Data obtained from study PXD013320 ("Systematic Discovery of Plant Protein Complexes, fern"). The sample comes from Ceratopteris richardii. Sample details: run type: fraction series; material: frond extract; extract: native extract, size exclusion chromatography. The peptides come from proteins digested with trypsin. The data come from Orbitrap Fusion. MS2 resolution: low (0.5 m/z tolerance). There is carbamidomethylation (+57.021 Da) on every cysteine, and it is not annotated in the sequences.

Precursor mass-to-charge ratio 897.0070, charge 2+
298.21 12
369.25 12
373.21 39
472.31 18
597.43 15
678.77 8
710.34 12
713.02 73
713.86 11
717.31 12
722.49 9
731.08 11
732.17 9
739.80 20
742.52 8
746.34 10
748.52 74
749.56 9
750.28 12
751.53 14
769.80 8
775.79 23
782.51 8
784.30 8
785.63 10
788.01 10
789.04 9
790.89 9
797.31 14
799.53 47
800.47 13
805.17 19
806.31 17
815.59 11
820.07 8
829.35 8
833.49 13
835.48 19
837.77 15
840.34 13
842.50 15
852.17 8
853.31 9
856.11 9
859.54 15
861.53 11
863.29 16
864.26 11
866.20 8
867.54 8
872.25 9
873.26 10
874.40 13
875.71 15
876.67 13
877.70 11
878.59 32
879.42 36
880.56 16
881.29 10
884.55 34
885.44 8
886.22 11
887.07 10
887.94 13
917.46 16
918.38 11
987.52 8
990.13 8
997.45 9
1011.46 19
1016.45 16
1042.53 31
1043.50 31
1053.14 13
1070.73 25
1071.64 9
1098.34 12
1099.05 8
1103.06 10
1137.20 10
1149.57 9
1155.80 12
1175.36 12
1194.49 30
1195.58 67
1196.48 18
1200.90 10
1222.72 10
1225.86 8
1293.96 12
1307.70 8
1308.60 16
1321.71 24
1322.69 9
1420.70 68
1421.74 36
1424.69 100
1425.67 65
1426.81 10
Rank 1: ALIAPDGGSLVDLVVPEK [confident, 99%]
PTMs: none
Monoisotopic mass: 1791.9982 Da
Mass error: +0.7 ppm
Share of listed intensity explained: 38%
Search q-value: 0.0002
Protein's organism: Ceratopteris richardii
Measured neutral mass: 1791.999 Da
Residues the ladder does not order: P5-G7, G8-S9, L10-V11, D12-L13, P16-K18
Explained peaks:
373.21 y(3)
472.31 y(4)
799.53 y(7)
1011.46 y(9)
1155.80 y(11)
1424.69 y(14)
713.02 y(14)++
748.52 y(15)++
805.17 y(16)++
861.53 y(17)++
298.21 b(3)
369.25 b(4)
1222.72 b(13)
1321.71 b(14)
1420.70 b(15)
887.94 prec-H2O++
800.47 y(7) isotope
1322.69 b(14) isotope
1421.74 b(15) isotope
1425.67 y(14) isotope